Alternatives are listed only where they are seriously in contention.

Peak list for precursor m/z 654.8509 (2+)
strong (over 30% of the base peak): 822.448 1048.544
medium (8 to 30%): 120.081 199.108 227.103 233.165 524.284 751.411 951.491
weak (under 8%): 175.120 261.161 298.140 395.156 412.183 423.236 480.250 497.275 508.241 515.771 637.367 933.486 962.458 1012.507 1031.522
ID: FLPEANITTFR (prob. 99%)
Modified residues: none; Formula: C61H93N15O17; Calculated monoisotopic mass: 1307.6874 Da; Mass error: -0.1 ppm; Species: Trichoplusia ni; Observed mass: 1307.687 Da; Stretches of unproven order: F1-L2, T9-F10
Ion assignments: imm. F = 120.081, y1 = 175.120, PE-CO internal = 199.108, PE internal = 227.103, a2 = 233.165, b2 = 261.161, PEA internal = 298.140, PEAN internal = 412.183, y3 = 423.236, y9-H2O(2+) = 515.771, y4 = 524.284, y5 = 637.367, y6 = 751.411, y7 = 822.448, y8-H2O = 933.486, y8 = 951.491, y9-NH3 = 1031.522, y9 = 1048.544

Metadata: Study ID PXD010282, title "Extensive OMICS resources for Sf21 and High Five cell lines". The study's record names Spodoptera frugiperda and Trichoplusia ni. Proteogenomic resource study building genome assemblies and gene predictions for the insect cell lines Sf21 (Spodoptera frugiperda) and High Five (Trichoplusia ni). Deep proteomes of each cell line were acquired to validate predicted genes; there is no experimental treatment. Sample conditions: strain: High Five; material: cells; extract: tryptic peptides, high pH reversed-phase prefractionated; method: MaxQuant Andromeda peak list, HCD FTMS. The peptides come from proteins digested with trypsin. The software merged each recognised isotope cluster into one peak at charge 1.